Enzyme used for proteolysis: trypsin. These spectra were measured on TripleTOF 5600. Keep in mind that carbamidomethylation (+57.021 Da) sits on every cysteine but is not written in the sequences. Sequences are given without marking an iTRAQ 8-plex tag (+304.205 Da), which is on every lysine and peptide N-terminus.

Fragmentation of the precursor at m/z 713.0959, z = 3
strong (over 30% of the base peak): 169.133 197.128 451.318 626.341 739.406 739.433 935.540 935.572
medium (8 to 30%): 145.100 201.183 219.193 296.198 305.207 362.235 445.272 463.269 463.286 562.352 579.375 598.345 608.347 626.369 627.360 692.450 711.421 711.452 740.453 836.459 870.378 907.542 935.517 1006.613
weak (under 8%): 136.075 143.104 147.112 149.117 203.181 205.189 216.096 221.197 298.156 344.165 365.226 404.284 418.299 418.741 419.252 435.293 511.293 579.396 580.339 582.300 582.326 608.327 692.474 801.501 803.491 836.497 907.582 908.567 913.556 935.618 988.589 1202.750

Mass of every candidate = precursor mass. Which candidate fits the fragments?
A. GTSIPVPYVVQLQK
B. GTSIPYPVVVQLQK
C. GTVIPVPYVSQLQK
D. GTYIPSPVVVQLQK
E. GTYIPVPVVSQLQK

Answer: E

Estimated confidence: very strong
Peaks accounted for: 136.075 -> imm. Y | 169.133 -> internal PV-CO | 197.128 -> internal PV | 216.096 -> internal SQ | 296.198 -> internal VPV | 362.235 -> b1 | 435.293 -> a2 | 445.272 -> b2-H2O | 451.318 -> y1 | 463.286 -> b2 | 562.352 -> y2-NH3 | 579.375 -> y2 | 598.345 -> a3 | 608.327 -> b3-H2O | 626.341 -> b3 | 692.450 -> y3 | 739.433 -> b4 | 803.491 -> y4-NH3 | 836.497 -> b5 | 907.542 -> y5 | 935.540 -> b6 | 1006.613 -> y6 | 1202.750 -> y8